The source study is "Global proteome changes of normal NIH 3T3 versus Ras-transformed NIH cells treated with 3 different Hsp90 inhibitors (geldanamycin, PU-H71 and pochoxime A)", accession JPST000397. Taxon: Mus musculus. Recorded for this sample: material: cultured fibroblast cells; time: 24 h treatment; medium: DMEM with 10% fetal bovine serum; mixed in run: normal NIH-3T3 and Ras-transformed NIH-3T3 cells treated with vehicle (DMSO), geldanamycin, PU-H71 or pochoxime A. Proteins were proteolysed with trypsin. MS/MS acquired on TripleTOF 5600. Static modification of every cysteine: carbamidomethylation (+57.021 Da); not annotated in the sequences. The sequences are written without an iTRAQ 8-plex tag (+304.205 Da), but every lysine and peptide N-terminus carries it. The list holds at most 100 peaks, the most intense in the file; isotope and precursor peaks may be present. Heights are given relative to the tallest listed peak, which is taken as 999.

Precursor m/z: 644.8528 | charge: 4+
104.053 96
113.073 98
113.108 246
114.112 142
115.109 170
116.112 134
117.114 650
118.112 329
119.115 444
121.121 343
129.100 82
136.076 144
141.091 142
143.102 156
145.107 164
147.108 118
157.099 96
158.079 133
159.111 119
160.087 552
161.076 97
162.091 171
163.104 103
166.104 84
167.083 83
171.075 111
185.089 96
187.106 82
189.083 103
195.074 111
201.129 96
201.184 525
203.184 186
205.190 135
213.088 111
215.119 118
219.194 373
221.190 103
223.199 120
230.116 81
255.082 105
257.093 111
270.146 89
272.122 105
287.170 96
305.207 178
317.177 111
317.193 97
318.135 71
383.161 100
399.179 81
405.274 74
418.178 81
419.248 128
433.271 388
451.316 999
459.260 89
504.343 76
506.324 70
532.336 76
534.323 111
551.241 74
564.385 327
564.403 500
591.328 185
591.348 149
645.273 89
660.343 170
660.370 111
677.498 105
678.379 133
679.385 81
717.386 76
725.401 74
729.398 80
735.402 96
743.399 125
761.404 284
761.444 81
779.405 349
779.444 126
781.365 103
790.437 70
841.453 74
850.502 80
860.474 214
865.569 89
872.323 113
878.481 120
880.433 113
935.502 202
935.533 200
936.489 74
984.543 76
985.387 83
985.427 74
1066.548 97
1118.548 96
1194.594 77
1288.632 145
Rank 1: QTGSTVGMQTSVETSTLLK
Conf.: confident
PTMs: only the fixed ones
Formula: C95[13C]14H190N28[15N]2O38S
Theoretical neutral mass: 2575.3988 Da
Precursor mass error: -6.5 ppm
From protein: Diphosphomevalonate decarboxylase (Mvd, Q99JF5)
Observed mass: 2575.382 Da
Residues whose order the peaks leave open: T10-T14, S15-T16
Peaks accounted for: 104.053: immonium M; 113.108: reporter; 114.112: reporter; 115.109: reporter; 116.112: reporter; 117.114: reporter; 118.112: reporter; 119.115: reporter; 121.121: reporter; 405.274: a1; 418.178: internal-GMQT; 433.271: b1; 451.316: y1; 506.324: a2; 534.323: b2; 564.403: y2; 591.348: b3; 660.370: b4-H2O; 677.498: y3; 678.379: b4; 679.385: b4 iso1; 761.404: b5-H2O; 779.405: b5; 841.453: y13-NH3²⁺; 860.474: b6-H2O; 865.569: y5; 878.481: b6; 935.502: b7; 984.543: y16-H2O²⁺; 1066.548: b8; 1194.594: b9